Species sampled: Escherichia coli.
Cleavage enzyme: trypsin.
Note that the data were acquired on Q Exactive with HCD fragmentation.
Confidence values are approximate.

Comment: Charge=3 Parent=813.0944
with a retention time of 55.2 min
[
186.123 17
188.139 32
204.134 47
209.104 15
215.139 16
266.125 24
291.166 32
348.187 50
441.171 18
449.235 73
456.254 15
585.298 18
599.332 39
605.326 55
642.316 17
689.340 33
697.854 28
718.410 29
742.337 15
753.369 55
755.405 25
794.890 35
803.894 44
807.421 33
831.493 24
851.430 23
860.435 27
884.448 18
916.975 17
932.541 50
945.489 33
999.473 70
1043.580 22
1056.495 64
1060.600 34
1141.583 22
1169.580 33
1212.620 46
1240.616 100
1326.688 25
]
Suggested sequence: (cam)-RLEEGLEDGLAHQTLLGVTGSGK
Match confidence: 0.40
Close rivals: RLE(cam)EGLEDGLAHQTLLGVTGSGK 0.15
Positional isomers that this scan does not fully resolve.
Observed mass: 2436.261 Da
Peaks accounted for (best match): 186.123 y2-H2O, 204.134 y2, 209.104 internal AH, 215.139 internal TL, 266.125 internal HQ, 291.166 y3, 348.187 y4, 449.235 y5, 456.254 b3, 585.298 b4, 599.332 y12^2, 605.326 y7, 642.316 b5, 689.340 b12^2, 718.410 y8, 753.369 b13^2, 755.405 b6, 794.890 b14-H2O^2, 803.894 b14^2, 807.421 precursor-NH3^3, 831.493 y9, 851.430 b15-H2O^2, 860.435 b15^2, 884.448 b7, 916.975 b16^2, 932.541 y10, 945.489 b17^2, 999.473 b8, 1043.580 y11-NH3, 1056.495 b9, 1060.600 y11, 1141.583 a10, 1169.580 b10, 1212.620 a11, 1240.616 b11